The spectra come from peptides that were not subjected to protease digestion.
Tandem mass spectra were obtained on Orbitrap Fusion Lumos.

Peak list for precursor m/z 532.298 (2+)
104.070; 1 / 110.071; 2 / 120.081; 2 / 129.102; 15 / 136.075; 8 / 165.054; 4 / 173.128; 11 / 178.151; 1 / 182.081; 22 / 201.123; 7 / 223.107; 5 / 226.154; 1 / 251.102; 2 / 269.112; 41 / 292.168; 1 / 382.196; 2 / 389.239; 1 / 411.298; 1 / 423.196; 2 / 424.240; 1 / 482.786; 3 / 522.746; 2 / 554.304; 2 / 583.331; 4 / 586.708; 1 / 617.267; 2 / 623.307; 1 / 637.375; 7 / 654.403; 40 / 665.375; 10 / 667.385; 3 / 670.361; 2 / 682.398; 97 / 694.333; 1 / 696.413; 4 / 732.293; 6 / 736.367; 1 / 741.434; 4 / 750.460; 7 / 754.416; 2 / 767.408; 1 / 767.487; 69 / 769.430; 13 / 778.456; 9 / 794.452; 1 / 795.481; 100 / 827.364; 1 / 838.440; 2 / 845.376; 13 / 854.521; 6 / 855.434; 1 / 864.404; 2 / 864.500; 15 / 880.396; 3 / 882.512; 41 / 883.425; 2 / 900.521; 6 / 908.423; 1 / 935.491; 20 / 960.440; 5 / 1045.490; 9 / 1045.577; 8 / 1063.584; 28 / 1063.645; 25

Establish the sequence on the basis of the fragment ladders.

The neutral mass is 1062.581 Da for the 2+ precursor at m/z 532.298.

Start at 19.018 (water plus a proton) and follow the y series from the C-terminus:
y1 182.081: +163.063 = Y
y2 269.112: +87.031 = S
y3 382.196: +113.084 = L/I
y(n) 838.440: +456.244 = a gap, not read here
y(n) 935.491: +97.051 = P
Subtracting the last y ion from MH+: 128.10 = K

b series (read from the N-terminus; start 1.007, a proton):
b2 226.154: +225.147 = a gap (could be K + P, in either order)
b(n) 583.331: +357.177 = a gap, not read here
b(n) 682.398: +99.067 = V
b(n) 795.481: +113.083 = L/I
b(n) 882.512: +87.031 = S
Step from the last b ion to MH+ less water: 163.07 = Y

These singly charged ions give only part of the sequence: KP[357.177]VLSY. Each L may be isoleucine.

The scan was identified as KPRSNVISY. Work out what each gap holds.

357.177: RSN, 357.176 by calculation
The peptide's calculated mass is 1062.582 Da.

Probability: 99%
Ions assigned:
y1 182.08
y2 269.11
y3 382.20
y7 838.44
y8 935.49
b2 226.15
b5 583.33
b5(2+) 292.17
b6 682.40
b7 795.48
b8 882.51
y2-18 251.10
b6-17 665.38
b7-17 778.46
b7-18(2+) 389.24
b8-18 864.50
a6 654.40
a7 767.49
a8 854.52
parent 1063.58
IS-28 internal 173.13
IS internal 201.12
PRSNV internal 554.30
PRSNVI internal 667.39
imm(Y) 136.08